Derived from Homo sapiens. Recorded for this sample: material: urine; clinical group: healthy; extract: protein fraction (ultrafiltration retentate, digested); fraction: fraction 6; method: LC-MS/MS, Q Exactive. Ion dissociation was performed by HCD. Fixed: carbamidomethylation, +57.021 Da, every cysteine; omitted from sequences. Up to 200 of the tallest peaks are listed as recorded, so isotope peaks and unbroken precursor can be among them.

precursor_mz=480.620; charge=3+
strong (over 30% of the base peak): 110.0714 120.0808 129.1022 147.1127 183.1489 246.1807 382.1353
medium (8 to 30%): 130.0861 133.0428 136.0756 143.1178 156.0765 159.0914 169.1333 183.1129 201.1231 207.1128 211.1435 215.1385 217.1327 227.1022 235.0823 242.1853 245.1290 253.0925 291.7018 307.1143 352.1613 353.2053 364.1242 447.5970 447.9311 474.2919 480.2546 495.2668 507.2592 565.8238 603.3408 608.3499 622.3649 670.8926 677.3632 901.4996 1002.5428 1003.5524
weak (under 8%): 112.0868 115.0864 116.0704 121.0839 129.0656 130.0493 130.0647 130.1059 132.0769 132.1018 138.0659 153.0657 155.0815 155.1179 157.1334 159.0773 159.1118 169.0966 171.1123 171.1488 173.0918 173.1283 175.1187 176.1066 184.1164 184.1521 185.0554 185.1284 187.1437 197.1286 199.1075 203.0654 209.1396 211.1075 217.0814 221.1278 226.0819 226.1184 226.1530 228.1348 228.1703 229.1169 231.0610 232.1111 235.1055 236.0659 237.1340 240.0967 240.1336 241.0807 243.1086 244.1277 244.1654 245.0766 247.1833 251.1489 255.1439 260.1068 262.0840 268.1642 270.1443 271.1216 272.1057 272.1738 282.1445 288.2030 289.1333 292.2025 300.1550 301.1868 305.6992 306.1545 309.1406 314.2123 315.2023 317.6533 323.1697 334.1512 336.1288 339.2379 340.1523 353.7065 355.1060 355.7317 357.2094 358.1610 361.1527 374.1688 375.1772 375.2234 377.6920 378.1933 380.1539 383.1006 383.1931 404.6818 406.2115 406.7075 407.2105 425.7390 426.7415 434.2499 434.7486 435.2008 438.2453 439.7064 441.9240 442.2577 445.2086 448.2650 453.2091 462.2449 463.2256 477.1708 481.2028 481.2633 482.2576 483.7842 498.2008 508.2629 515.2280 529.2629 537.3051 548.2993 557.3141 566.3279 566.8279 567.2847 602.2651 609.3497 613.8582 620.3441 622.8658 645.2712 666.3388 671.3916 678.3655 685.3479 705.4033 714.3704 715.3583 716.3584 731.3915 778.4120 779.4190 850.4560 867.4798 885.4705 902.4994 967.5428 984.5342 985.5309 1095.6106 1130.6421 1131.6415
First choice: VPLKTGLQEVEVK
Probability correct: 99%
Mods: none
Formula: C65H114N16O20
Monoisotopic mass: 1438.8395 Da
Intensity explained: 32%
Source protein: Complement C3 (C3, P01024)
Position in protein: 901-913
Precursor neutral mass: 1438.838 Da
Order not fixed by the main ion series: G6-L7, Q8-E9
Matched peaks: 147.1127 is y(1); 246.1807 is y(2); 375.2234 is y(3); 474.2919 is y(4); 731.3915 is y(6); 901.4996 is y(8); 1002.5428 is y(9); 1130.6421 is y(10); 565.8238 is y(10)^2; 622.3649 is y(11)^2; 670.8926 is y(12)^2; 447.5970 is y(12)^3; 197.1286 is b(2); 483.7842 is b(9)^2; 129.1022 is y(1)-H2O; 130.0861 is y(1)-NH3; 228.1703 is y(2)-H2O; 357.2094 is y(3)-H2O; 714.3704 is y(6)-NH3; 984.5342 is y(9)-H2O; 557.3141 is y(10)-NH3^2; 613.8582 is y(11)-NH3^2; 211.1435 is b(4)-NH3^2; 169.1333 is a(2); 339.2379 is internal PLK; 340.1523 is internal EVE-H2O; 358.1610 is internal EVE; 247.1833 is y(2)+i; 447.9311 is y(12)^3+i; 448.2650 is y(12)^3+2i; 566.3279 is y(10)^2+i; 566.8279 is y(10)^2+2i; 622.8658 is y(11)^2+i; 671.3916 is y(12)^2+i; 902.4994 is y(8)+i; 985.5309 is y(9)-H2O+i; 1003.5524 is y(9)+i; 1131.6415 is y(10)+i